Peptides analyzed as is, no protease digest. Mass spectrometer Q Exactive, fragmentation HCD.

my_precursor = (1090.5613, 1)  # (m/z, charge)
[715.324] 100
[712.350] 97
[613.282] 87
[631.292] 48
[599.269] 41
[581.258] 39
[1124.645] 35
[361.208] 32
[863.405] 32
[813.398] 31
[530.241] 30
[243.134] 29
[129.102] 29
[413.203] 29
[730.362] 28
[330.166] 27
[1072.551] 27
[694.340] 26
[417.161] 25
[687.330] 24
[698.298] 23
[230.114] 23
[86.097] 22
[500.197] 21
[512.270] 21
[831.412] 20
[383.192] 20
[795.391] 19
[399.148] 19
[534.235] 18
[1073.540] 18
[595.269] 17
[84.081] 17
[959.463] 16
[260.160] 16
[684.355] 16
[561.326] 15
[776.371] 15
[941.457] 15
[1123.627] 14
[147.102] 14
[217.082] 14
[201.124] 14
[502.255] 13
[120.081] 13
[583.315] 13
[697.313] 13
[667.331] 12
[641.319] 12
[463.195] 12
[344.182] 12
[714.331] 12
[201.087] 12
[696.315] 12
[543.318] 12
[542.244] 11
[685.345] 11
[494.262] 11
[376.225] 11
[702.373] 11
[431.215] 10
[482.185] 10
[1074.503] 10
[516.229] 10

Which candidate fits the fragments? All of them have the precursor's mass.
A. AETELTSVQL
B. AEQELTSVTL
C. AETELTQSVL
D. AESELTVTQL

The answer is AESELTVTQL, option D. Per candidate, the matched b and y ions number 4 for A, 2 for B, 2 for C and 10 for D.

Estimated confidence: 0.99
What each peak is: 260.160 is y2+, 361.208 is y3+, 561.326 is y5+, 201.087 is b2+, 417.161 is b4+, 530.241 is b5+, 631.292 is b6+, 730.362 is b7+, 831.412 is b8+, 959.463 is b9+, 543.318 is y5-H2O+, 613.282 is b6-H2O+, 712.350 is b7-H2O+, 813.398 is b8-H2O+, 941.457 is b9-H2O+, 1072.551 is precursor-H2O+, 1073.540 is precursor-NH3+, 330.166 is int(SEL), 344.182 is int(ELT), 431.215 is int(SELT), 86.097 is L/I immonium